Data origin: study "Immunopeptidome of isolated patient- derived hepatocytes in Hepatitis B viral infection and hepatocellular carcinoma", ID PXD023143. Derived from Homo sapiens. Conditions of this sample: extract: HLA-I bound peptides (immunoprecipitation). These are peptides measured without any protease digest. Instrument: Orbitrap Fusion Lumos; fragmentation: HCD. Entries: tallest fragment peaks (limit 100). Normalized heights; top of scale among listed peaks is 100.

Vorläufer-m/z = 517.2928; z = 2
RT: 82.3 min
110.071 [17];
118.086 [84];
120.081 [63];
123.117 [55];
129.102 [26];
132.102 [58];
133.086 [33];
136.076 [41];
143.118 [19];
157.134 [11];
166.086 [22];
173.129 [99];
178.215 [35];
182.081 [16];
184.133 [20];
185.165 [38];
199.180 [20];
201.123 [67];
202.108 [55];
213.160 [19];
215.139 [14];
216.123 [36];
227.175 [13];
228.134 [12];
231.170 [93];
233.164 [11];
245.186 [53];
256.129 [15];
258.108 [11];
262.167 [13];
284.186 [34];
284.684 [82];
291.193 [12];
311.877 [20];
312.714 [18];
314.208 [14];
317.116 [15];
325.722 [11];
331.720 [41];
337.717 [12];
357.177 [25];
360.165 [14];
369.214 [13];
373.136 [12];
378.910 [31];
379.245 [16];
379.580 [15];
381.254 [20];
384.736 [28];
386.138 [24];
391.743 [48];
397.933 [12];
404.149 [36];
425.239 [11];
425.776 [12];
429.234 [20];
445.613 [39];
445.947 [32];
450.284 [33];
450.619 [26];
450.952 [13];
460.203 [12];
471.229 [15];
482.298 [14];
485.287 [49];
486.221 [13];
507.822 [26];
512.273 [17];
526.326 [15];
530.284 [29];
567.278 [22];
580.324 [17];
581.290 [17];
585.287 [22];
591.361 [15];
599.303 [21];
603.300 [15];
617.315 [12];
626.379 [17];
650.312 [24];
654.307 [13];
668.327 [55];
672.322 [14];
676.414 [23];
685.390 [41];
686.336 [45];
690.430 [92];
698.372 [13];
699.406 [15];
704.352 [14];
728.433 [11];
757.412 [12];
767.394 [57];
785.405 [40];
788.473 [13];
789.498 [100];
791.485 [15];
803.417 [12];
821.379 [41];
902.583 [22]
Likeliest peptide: SLLDTSSVLV
How sure: very high, 99%
Elemental formula: C45H80N10O17
Monoisotopic mass: 1032.5703 Da
Neutral mass: 1032.571 Da
Ions assigned:
118.086 y1
231.170 y2
201.123 b2
314.208 b3
429.234 b4
530.284 b5
617.315 b6
704.352 b7
803.417 b8
213.160 y2-H2O
512.273 b5-H2O
599.303 b6-H2O
686.336 b7-H2O
785.405 b8-H2O
173.129 a2